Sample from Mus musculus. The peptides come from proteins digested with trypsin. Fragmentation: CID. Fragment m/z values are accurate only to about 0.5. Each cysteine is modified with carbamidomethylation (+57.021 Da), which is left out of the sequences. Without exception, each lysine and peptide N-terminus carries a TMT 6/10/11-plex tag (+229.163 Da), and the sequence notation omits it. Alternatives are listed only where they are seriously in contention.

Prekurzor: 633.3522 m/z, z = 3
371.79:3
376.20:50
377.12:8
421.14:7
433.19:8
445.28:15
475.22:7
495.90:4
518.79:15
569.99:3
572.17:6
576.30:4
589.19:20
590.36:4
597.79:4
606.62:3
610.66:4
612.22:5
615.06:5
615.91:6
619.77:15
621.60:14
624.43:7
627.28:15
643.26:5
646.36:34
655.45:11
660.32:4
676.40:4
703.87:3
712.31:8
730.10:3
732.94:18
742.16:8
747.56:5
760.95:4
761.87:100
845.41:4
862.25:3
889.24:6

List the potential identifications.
{"SPTQVFFDSANVK": "near certain, 99%"}

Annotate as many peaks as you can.
y1 (376.20) | y2 (475.22) | y3 (589.19) | y4 (660.32) | y6 (862.25) | b5 (742.16) | b6(2+) (445.28) | b7(2+) (518.79) | b8(2+) (576.30) | b10(2+) (655.45) | b11(2+) (712.31) | b12(2+) (761.87) | b10-H2O(2+) (646.36) | prec-H2O(3+) (627.28) | y1 M+1 (377.12) | y3 M+1 (590.36)

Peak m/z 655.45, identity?
That's b10(2+) at m/z 655.45, in other words the first 10 residues (SPTQVFFDSA), charge 2+.

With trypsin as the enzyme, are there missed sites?
No.

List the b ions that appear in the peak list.
b5, b6, b7, b8, b10, b11 and b12.